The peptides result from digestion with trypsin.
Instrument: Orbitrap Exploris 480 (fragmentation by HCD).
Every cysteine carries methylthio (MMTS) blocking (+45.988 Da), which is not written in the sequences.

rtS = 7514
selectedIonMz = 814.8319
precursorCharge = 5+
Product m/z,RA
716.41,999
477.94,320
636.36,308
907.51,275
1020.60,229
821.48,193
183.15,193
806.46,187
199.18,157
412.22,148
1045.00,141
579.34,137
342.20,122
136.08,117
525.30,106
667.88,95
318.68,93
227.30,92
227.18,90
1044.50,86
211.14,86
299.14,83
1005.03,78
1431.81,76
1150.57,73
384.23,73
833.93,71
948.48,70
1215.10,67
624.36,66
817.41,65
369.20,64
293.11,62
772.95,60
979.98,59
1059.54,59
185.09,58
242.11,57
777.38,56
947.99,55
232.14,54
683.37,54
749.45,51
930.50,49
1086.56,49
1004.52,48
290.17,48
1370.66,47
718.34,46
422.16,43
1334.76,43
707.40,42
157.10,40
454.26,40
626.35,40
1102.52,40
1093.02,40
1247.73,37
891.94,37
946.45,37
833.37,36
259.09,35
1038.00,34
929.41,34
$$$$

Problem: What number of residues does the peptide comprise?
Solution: Residues: 39.

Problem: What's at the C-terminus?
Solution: R (arginine).

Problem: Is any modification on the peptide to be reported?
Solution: No, none.

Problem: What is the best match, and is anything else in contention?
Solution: LLDPGSSFLELSQLAGHELYEEPLPSGGIITGIGPIHGR
Estimated confidence: very high

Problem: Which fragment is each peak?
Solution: 136.08 is immonium Y | 157.10 is int PS-CO | 183.15 is int PL-CO | 185.09 is int PS | 199.18 is a2 | 211.14 is int PL | 227.18 is b2 | 232.14 is y2 | 242.11 is int PGS | 259.09 is int EE | 290.17 is y5^2+ | 293.11 is int YE | 299.14 is int PSGG | 318.68 is y6^2+ | 342.20 is b3 | 369.20 is y3 | 412.22 is int PSGGI | 422.16 is int YEE | 454.26 is y9^2+ | 477.94 is y15^3+ | 525.30 is int PSGGII | 579.34 is y5 | 624.36 is y13^2+ | 636.36 is y6 | 667.88 is y14^2+ | 707.40 is y15-H2O^2+ | 716.41 is y15^2+ | 749.45 is y7 | 772.95 is y16^2+ | 806.46 is y8 | 817.41 is b8 | 821.48 is y17^2+ | 907.51 is y9 | 930.50 is b9 | 947.99 is b18^2+ | 948.48 is b18^2+ iso1 | 1004.52 is b19^2+ | 1005.03 is b19^2+ iso1 | 1020.60 is y10 | 1059.54 is b10 | 1150.57 is b21^2+ | 1215.10 is b22^2+ | 1247.73 is y13 | 1334.76 is y14 | 1431.81 is y15

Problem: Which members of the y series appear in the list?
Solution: y2, y3, y5, y6, y7, y8, y9, y10, y13, y14, y15, y16 and y17.

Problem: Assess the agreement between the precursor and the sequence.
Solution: The calculated value is m/z 814.8305, and the resulting error is +1.7 ppm.